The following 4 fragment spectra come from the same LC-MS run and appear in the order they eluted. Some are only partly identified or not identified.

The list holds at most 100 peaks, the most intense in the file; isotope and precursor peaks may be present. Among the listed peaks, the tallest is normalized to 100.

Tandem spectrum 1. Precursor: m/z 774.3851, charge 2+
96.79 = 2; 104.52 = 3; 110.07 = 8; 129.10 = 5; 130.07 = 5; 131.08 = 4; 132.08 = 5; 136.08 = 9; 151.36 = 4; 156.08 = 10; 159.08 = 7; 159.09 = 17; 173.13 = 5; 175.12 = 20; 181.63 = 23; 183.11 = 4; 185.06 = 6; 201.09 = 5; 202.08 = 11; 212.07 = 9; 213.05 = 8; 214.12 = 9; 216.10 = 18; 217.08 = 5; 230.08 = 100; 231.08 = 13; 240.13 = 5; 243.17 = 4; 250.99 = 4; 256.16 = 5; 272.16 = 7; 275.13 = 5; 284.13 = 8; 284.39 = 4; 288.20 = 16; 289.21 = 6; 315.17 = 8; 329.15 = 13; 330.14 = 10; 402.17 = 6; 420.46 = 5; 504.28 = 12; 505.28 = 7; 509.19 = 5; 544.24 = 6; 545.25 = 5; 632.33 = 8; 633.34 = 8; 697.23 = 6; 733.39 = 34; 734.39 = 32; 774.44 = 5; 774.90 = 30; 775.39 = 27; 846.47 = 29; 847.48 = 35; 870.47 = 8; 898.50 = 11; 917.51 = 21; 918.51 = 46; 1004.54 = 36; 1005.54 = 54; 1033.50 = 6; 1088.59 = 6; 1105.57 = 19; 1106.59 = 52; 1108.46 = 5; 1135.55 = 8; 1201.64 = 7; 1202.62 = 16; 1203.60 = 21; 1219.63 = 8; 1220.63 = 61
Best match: N[+0.9840]NVNTSALTQSEIR (prob. 50%) or NN[+0.9840]VNTSALTQSEIR (prob. 50%)
Matched peaks (first sequence): 175.12 -> y1 | 288.20 -> y2 | 504.28 -> y4 | 632.33 -> y5 | 733.39 -> y6 | 846.47 -> y7 | 917.51 -> y8 | 1004.54 -> y9 | 1105.57 -> y10 | 1219.63 -> y11 | 230.08 -> b2 | 329.15 -> b3 | 544.24 -> b5 | 212.07 -> b2-H2O | 213.05 -> b2-NH3 | 202.08 -> a2 | 272.16 -> internal SAL | 315.17 -> internal VNT | 231.08 -> b2 13C | 289.21 -> y2 13C | 505.28 -> y4 13C | 734.39 -> y6 13C

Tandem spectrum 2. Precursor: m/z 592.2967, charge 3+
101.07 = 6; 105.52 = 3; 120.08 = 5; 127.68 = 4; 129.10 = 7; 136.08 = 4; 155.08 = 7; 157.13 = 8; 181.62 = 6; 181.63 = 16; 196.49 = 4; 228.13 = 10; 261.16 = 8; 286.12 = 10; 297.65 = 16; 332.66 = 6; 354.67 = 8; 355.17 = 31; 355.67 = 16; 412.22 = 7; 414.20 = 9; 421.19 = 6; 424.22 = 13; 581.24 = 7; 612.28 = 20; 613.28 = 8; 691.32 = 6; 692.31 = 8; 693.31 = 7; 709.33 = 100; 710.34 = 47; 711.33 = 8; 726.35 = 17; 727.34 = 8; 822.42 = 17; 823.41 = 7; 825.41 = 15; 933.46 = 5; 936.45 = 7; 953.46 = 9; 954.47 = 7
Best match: IADNPTNVQLPGMYNK (prob. 99%)
Theoretical neutral mass: 1773.8720 Da
Matched peaks: 261.16 -> y2 | 424.22 -> y3 | 612.28 -> y5 | 709.33 -> y6 | 355.17 -> y6²⁺ | 822.42 -> y7 | 414.20 -> b4 | 726.35 -> b7 | 825.41 -> b8 | 953.46 -> b9 | 129.10 -> y1-H2O | 692.31 -> y6-NH3 | 933.46 -> y8-NH3 | 936.45 -> b9-NH3 | 157.13 -> a2 | 155.08 -> internal PG | 228.13 -> internal VQ | 286.12 -> internal PGM | 412.22 -> internal PTNV | 101.07 -> Imm-Q | 136.08 -> Imm-Y | 355.67 -> y6²⁺ 13C | 613.28 -> y5 13C | 710.34 -> y6 13C | 711.33 -> y6 13C2 | 954.47 -> b9 13C

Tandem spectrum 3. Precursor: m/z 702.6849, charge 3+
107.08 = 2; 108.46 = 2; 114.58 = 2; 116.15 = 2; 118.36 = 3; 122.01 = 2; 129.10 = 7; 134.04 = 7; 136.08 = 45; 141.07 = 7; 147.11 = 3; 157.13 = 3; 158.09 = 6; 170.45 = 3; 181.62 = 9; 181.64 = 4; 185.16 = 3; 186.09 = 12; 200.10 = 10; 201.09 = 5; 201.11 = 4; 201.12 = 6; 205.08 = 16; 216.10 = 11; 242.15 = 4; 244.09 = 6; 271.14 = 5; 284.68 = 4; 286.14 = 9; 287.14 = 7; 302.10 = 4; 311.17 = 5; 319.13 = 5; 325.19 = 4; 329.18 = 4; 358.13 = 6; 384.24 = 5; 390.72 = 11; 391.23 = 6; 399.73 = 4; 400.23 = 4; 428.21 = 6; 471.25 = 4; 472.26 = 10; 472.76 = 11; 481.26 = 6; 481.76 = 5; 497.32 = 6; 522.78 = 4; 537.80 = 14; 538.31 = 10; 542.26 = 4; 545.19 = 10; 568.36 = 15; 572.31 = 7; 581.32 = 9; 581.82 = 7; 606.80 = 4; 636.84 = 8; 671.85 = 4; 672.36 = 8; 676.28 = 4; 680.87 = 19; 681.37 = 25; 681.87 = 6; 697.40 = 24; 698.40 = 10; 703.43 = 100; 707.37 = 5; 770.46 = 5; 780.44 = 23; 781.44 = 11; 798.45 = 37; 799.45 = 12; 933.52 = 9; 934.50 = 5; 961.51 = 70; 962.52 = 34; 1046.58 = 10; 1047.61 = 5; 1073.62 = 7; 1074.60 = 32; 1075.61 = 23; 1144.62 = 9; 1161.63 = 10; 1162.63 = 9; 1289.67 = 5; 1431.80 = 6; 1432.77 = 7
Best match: RVQLAETYLSQAALGDANAD (prob. 99%)
Theoretical neutral mass: 2105.0389 Da
Matched peaks: 134.04 -> y1 | 205.08 -> y2 | 319.13 -> y3 | 384.24 -> b3 | 497.32 -> b4 | 568.36 -> b5 | 284.68 -> b5²⁺ | 697.40 -> b6 | 798.45 -> b7 | 399.73 -> b7²⁺ | 961.51 -> b8 | 481.26 -> b8²⁺ | 1074.60 -> b9 | 537.80 -> b9²⁺ | 1161.63 -> b10 | 581.32 -> b10²⁺ | 680.87 -> b12²⁺ | 302.10 -> y3-NH3 | 545.19 -> y6-NH3 | 780.44 -> b7-H2O | 390.72 -> b7-H2O²⁺ | 472.26 -> b8-H2O²⁺ | 572.31 -> b10-H2O²⁺ | 636.84 -> b11-NH3²⁺ | 671.85 -> b12-H2O²⁺ | 672.36 -> b12-NH3²⁺ | 707.37 -> b13-H2O²⁺ | 933.52 -> a8 | 158.09 -> internal AN-CO | 186.09 -> internal AN | 200.10 -> internal QA | 201.09 -> internal AE | 201.12 -> internal LS | 216.10 -> internal SQ | 242.15 -> internal QL | 244.09 -> internal GDA | 271.14 -> internal QAA | 286.14 -> internal LGD | 287.14 -> internal SQA | 311.17 -> internal LSQ-H2O | 329.18 -> internal LSQ | 358.13 -> internal GDAN | 136.08 -> Imm-Y | 201.11 -> internal QA 13C | 391.23 -> b7-H2O²⁺ 13C | 400.23 -> b7²⁺ 13C | 472.76 -> b8-H2O²⁺ 13C | 481.76 -> b8²⁺ 13C | 538.31 -> b9²⁺ 13C | 581.82 -> b10²⁺ 13C | 681.37 -> b12²⁺ 13C | 681.87 -> b12²⁺ 13C2 | 698.40 -> b6 13C | 781.44 -> b7-H2O 13C | 799.45 -> b7 13C | 962.52 -> b8 13C | 1075.61 -> b9 13C | 1162.63 -> b10 13C

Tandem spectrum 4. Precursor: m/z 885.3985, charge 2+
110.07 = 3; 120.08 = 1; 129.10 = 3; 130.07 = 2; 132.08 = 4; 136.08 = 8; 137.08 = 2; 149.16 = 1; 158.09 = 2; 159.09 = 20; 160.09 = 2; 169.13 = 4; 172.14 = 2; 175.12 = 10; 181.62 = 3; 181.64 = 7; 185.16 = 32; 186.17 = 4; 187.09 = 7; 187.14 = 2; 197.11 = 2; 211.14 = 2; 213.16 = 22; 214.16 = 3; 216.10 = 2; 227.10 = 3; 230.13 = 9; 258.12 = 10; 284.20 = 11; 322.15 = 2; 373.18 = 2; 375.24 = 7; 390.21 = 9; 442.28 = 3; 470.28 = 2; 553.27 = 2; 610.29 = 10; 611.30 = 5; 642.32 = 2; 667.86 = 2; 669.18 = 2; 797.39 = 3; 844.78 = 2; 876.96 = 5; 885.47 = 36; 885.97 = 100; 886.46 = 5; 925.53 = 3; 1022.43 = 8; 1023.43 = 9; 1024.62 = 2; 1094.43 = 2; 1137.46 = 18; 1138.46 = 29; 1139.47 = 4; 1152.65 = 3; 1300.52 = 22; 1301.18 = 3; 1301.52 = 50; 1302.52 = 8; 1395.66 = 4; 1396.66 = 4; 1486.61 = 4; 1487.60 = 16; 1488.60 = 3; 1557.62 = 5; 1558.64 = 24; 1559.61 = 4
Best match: VIAWYDN[-17.0265]EWGYSQR (prob. 70%)
Matched peaks: 175.12 -> y1 | 390.21 -> y3 | 553.27 -> y4 | 610.29 -> y5 | 1022.43 -> y8 | 1137.46 -> y9 | 1300.52 -> y10 | 1486.61 -> y11 | 1557.62 -> y12 | 213.16 -> b2 | 284.20 -> b3 | 470.28 -> b4 | 158.09 -> y1-NH3 | 373.18 -> y3-NH3 | 185.16 -> a2 | 442.28 -> a4 | 216.10 -> internal SQ | 230.13 -> internal AW-CO | 258.12 -> internal AW | 136.08 -> Imm-Y | 159.09 -> Imm-W | 137.08 -> Imm-Y 13C | 160.09 -> Imm-W 13C | 186.17 -> a2 13C | 214.16 -> b2 13C | 611.30 -> y5 13C | 1023.43 -> y8 13C

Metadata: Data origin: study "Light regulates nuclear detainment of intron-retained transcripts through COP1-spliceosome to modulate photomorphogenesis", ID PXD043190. The sample is from Arabidopsis thaliana. Experimental condition: genotype: DCS3 overexpression (HA tag); treatment: immunoprecipitation bait DCS3 (HA tag). Digest: trypsin. Mass spectrometer Orbitrap Fusion, fragmentation HCD.